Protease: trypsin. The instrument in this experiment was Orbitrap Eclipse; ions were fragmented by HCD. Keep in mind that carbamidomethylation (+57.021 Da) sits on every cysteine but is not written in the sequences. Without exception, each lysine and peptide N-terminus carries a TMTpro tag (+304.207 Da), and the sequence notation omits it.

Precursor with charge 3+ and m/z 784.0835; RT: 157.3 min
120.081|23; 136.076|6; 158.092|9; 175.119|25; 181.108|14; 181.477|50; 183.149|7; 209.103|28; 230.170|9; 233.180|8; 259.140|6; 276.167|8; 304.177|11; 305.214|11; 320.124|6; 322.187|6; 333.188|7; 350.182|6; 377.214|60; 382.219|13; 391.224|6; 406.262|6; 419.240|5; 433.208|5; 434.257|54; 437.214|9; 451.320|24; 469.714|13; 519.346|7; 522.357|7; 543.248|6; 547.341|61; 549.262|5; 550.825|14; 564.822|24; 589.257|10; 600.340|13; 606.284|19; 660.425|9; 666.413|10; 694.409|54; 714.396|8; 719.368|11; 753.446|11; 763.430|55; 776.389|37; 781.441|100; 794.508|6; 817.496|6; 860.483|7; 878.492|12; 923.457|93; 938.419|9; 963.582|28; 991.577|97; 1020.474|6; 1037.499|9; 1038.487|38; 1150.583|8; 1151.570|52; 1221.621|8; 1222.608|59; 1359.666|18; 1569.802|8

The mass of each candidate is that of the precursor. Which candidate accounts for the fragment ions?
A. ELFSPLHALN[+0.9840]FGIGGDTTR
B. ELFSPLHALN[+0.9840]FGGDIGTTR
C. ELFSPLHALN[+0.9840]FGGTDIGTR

Candidate A, ELFSPLHALN[+0.9840]FGIGGDTTR. Matching b and y ions: 22 for A, 20 for B and 20 for C.

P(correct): 0.99
Identified fragments:
120.081 imm. F
158.092 y1-NH3
175.119 y1
181.108 int. HA-CO
209.103 int. HA
259.140 y2-NH3
276.167 y2
305.214 tag ion
320.124 int. N[+0.9840]FG
322.187 int. LHA
377.214 y3
406.262 a1
419.240 int. PLHA
433.208 int. LN[+0.9840]FG
434.257 b1
437.214 int. HALN[+0.9840]
519.346 a2
547.341 b2
549.262 y5
564.822 b7++
589.257 y6-NH3
600.340 b8++
606.284 y6
666.413 a3
694.409 b3
714.396 b10++
719.368 y7
753.446 a4
763.430 b4-H2O
776.389 y8
781.441 b4
860.483 b5-H2O
878.492 b5
923.457 y9
963.582 a6
991.577 b6
1020.474 y10-H2O
1038.487 y10
1151.570 y11
1222.608 y12
1359.666 y13
1569.802 y15